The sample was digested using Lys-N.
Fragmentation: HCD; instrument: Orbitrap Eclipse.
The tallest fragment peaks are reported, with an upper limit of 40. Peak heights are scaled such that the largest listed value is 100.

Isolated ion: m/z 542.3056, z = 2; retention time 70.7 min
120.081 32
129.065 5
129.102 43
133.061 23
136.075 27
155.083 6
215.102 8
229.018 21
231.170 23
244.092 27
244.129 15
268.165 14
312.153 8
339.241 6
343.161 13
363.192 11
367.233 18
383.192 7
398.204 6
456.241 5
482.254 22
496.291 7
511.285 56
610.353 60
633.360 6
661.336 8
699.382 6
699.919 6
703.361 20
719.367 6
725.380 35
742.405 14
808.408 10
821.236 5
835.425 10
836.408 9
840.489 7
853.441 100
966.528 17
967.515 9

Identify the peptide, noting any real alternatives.
1. KDPGLVDQLV (confidence 99%)

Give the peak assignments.
* 155.083 = PG internal
* 215.102 = VD internal
* 231.170 = y2
* 244.092 = DQ internal
* 244.129 = b2
* 268.165 = PGL internal
* 343.161 = VDQ internal
* 363.192 = b7 2+
* 367.233 = PGLV internal
* 383.192 = DPGL internal
* 398.204 = b4
* 456.241 = y4-H2O
* 511.285 = b5
* 610.353 = b6
* 725.380 = b7
* 835.425 = b8-H2O
* 836.408 = b8-NH3
* 840.489 = y8
* 853.441 = b8
* 966.528 = b9